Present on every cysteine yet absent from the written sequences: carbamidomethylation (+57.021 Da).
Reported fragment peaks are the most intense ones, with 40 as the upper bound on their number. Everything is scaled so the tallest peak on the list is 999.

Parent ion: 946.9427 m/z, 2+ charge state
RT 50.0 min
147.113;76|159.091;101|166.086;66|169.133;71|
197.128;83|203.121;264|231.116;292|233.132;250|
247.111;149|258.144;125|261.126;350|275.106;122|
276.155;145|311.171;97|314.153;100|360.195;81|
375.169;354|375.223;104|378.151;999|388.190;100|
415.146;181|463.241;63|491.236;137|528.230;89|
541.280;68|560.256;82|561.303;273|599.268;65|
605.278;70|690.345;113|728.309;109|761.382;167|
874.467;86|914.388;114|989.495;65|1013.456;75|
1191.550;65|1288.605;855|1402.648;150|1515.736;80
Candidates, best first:
  M(+15.99)VMLNPSDDIAEWVEK (confidence 0.55)
  MVM(+15.99)LNPSDDIAEWVEK (confidence 0.45)
Species: Aliivibrio salmonicida
Annotated peaks, assuming the first:
m/z 147.113: y1
m/z 159.091: imm. W
m/z 203.121: int(VM-CO)
m/z 231.116: int(VM)
m/z 247.111: b2
m/z 258.144: y2-H2O
m/z 276.155: y2
m/z 314.153: b3-CH4SO
m/z 375.223: y3
m/z 378.151: b3
m/z 415.146: int(PSDD)
m/z 463.241: a4
m/z 491.236: b4
m/z 528.230: int(PSDDI)
m/z 541.280: b5-CH4SO
m/z 561.303: y4
m/z 599.268: int(PSDDIA)
m/z 605.278: b5
m/z 690.345: y5
m/z 761.382: y6
m/z 874.467: y7
m/z 989.495: y8
m/z 1191.550: y10
m/z 1288.605: y11
m/z 1402.648: y12
m/z 1515.736: y13

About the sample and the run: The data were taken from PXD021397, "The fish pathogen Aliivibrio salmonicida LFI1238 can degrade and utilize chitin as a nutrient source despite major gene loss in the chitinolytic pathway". Biological source: Aliivibrio salmonicida LFI1238. Digestion of the proteins employed trypsin. Instrument used: Q Exactive. Fragmentation used: HCD.